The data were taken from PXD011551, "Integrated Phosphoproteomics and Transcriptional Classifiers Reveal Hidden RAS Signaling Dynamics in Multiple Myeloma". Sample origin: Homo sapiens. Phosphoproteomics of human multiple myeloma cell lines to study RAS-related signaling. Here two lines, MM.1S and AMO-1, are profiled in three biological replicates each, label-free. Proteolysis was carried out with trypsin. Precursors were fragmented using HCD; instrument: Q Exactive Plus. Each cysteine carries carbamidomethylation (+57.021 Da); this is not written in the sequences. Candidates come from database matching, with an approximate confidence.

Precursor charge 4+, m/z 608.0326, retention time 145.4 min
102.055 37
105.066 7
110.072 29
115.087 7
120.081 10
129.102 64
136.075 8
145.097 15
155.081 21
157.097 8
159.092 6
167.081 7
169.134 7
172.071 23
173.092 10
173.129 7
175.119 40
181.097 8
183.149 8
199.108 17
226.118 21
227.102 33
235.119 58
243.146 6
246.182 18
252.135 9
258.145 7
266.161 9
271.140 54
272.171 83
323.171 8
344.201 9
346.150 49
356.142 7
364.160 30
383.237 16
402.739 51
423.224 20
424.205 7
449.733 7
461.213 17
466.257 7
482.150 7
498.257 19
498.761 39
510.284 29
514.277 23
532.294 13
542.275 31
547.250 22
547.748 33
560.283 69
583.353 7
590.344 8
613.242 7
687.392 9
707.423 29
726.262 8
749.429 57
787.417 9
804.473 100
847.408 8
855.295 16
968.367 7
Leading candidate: HPEPVPEEGS[Phospho]EDELPPQVHKV
Certainty: strong
Chemical formula: C103H158N27O39P
Matched intensity: 41%
Cleavages seen: 8 of 20
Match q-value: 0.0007
Observed mass: 2428.101 Da
Fragment ions: 804.473 [y7], 560.283 [b5], 235.119 [b2], 402.739 [y7²⁺], 346.150 [b3-H2O], 102.055 [Imm-E], 542.275 [b5-H2O], 364.160 [b3], 707.423 [y6], 110.072 [Imm-H], 423.224 [int PEPV], 246.182 [y2], 461.213 [b4], 383.237 [y3], 687.392 [int PPQVHK], 323.171 [int PPQ], 590.344 [int PQVHK], 356.142 [int PEE]